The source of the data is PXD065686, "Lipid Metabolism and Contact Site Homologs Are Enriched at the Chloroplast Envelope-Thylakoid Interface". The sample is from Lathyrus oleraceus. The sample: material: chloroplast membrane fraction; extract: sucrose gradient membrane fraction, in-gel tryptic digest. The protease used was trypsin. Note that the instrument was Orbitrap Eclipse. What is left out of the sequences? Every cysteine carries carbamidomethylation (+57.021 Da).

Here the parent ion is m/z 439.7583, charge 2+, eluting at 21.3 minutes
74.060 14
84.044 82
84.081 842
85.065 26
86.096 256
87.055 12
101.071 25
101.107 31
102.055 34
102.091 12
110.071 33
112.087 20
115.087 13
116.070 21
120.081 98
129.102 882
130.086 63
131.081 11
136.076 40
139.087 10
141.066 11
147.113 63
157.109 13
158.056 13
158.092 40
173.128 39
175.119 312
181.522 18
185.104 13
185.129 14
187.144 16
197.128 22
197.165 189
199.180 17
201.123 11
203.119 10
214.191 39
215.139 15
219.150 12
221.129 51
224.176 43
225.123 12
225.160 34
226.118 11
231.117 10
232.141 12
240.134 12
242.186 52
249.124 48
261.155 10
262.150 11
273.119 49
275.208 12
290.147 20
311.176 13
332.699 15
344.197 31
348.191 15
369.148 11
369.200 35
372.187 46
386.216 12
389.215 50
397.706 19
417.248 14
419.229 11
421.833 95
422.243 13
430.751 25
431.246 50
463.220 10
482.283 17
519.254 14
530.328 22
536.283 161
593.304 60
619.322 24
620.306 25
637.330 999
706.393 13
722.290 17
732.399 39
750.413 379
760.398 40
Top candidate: KITFVDR
Probability: 99%
Other contenders: nothing close
Mods: none | Calculated mass: 877.5022 Da | Explained intensity: 64% | Cleavages seen: 6 of 6 | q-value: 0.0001 | Protein match: NAD(P)-binding domain-containing protein (KIW84_045781, A0A9D5AXM8) | Precursor neutral mass: 877.502 Da
Annotated peaks:
Imm-T	74.06
Imm-K-17	84.08
Imm-L/I	86.10
a_1	101.11
Imm-R-17	112.09
Imm-F	120.08
y_1-18	157.11
y_1-17	158.09
y_1	175.12
int IT-28	187.14
int IT-18	197.13
a_2	214.19
int IT	215.14
int TF-28	221.13
b_2-18	224.18
b_2-17	225.16
b_2	242.19
int TF	249.12
y_2-17	273.12
y_2	290.15
int TFV	348.19
y_3-17	372.19
y_3	389.22
parent-18(2+)	430.75
parent-17(2+)	431.25
int TFVD	463.22
y_4-17	519.25
y_4	536.28
y_5-18	619.32
y_5-17	620.31
y_5	637.33
y_6-18	732.40
y_6	750.41